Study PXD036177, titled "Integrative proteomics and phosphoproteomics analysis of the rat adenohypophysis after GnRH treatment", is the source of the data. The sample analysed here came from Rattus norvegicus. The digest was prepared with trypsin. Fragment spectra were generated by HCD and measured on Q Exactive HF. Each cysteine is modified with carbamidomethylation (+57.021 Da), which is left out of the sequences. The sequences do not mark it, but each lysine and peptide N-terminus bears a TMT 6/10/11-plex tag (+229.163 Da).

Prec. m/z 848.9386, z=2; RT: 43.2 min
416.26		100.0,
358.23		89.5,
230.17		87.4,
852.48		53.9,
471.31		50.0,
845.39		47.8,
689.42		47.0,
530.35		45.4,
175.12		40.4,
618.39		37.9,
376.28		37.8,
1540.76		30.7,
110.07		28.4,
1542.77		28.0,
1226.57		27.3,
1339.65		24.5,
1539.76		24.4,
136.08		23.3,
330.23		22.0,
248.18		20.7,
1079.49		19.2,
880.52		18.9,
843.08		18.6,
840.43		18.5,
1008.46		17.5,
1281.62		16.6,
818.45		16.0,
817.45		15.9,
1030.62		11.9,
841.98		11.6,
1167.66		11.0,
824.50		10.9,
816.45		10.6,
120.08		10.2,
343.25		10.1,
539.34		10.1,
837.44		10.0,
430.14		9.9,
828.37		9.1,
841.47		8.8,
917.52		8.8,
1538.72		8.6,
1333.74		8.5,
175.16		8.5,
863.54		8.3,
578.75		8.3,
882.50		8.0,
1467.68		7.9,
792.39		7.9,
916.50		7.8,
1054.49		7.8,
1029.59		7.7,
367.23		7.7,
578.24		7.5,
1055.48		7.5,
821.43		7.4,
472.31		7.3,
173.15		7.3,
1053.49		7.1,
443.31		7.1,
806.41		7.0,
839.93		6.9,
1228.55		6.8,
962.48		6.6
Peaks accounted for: {"F immonium": 120.08, "Y immonium": 136.08, "y1": 175.12, "whole tag": 230.17, "a1": 330.23, "b1": 358.23, "y4": 416.26, "internal PGCD": 430.14, "a2": 443.31, "b2": 471.31, "b3": 618.39, "b4": 689.42, "y8-NH3": 828.37, "p-H2O^2+": 839.93, "p-NH3^2+": 840.43, "y8": 845.39, "b5": 852.48, "y9": 1008.46, "y10": 1079.49, "y11": 1226.57, "b9": 1281.62, "y12": 1339.65}
Putative peptide: QLFAYPGCDAGIR
Confidence: firm, 99%
Elemental formula: C73[13C]4H118N19[15N]O21S
Theoretical neutral mass: 1695.8606 Da
Intensity explained: 58%